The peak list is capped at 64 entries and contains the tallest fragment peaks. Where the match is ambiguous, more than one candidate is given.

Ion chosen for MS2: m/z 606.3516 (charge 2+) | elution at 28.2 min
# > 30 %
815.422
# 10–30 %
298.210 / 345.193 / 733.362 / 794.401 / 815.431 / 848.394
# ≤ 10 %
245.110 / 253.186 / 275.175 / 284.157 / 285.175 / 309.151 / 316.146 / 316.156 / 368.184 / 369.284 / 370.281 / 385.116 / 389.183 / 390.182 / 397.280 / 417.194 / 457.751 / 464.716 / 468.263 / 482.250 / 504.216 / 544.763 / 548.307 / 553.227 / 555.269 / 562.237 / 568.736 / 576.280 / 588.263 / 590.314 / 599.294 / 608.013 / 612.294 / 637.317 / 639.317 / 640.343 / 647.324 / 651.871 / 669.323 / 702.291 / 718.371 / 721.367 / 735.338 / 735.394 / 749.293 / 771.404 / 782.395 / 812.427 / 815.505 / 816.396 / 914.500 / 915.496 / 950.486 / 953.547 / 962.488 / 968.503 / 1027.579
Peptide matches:
1) AILVPAGTENVK: very high
Modified residues: none
Monoisotopic mass: 1210.6921 Da
Precursor mass error: -2.9 ppm
Explained intensity: 39%
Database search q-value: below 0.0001
Protein match: Acetyltransferase component of pyruvate dehydrogenase complex (CCNA_01803, A0A0H3C893)
Protein positions: 58-69
Taxon: Caulobacter vibrioides
What each peak is: 590.31: y5; 718.37: y7; 815.42: y8; 914.50: y9; 457.75: y9^2; 1027.58: y10; 298.21: b3; 397.28: b4; 369.28: a4

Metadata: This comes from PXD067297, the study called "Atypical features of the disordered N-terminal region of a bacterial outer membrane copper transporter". The sample analysed here came from Caulobacter vibrioides NA1000. Sample details: strain: NA1000; medium: PYE. Digest: trypsin. Spectra were acquired on timsTOF Pro.